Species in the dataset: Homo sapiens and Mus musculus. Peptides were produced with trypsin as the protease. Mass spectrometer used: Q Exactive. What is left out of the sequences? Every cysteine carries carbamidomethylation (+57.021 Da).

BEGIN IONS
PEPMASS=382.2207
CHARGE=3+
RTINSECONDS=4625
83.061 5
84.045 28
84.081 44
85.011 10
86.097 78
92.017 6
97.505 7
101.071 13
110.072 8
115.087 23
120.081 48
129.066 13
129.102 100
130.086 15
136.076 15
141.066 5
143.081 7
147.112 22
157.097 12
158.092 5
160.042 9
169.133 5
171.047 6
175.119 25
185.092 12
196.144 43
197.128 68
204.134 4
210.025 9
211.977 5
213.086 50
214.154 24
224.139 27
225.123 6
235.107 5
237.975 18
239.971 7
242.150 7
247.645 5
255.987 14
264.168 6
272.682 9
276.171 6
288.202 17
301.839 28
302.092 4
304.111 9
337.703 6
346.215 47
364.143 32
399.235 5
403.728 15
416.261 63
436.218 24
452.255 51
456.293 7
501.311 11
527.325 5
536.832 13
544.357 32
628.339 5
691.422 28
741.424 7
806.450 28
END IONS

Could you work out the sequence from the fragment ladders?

The precursor at m/z 382.2207, charge 3+, has a neutral mass of 1143.640 Da.

The y ions, taken from the C-terminus, build up from water plus a proton (19.018):
y1 175.119: +156.101 = R
y2 288.202: +113.083 = L/I
y3 416.261: +128.059 = Q
y4 544.357: +128.096 = K
y5 691.422: +147.065 = F
y6 806.450: +115.028 = D
Spacing between the final y ion and MH+: 338.20 = residues left unassigned

From these steps alone: [338.20]DFKQLR. Mass does not tell L from I, so L stands for either.

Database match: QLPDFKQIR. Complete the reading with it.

Gap 338.20 -> QLP (338.195)
Total: 1143.640 Da calculated, 1143.640 Da from the precursor.

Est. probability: 99%
Peak annotations:
y1	175.119
y2	288.202
y3	416.261
y4	544.357
y4++	272.682
y5	691.422
y5++	346.215
y6	806.450
y6++	403.728
y7++	452.255
y7+++	301.839
b2	242.150
y1-NH3	158.092
y3-NH3	399.235
y4-NH3	527.325
y4-NH3++	264.168
y5-NH3++	337.703
b2-H2O	224.139
b2-NH3	225.123
b4-H2O	436.218
a1	101.071
a2	214.154
internal-PD-CO	185.092
internal-PD	213.086
internal-FK	276.171
imm(Q-NH3)	84.045
imm(K-NH3)	84.081
imm(L/I)	86.097
imm(F)	120.081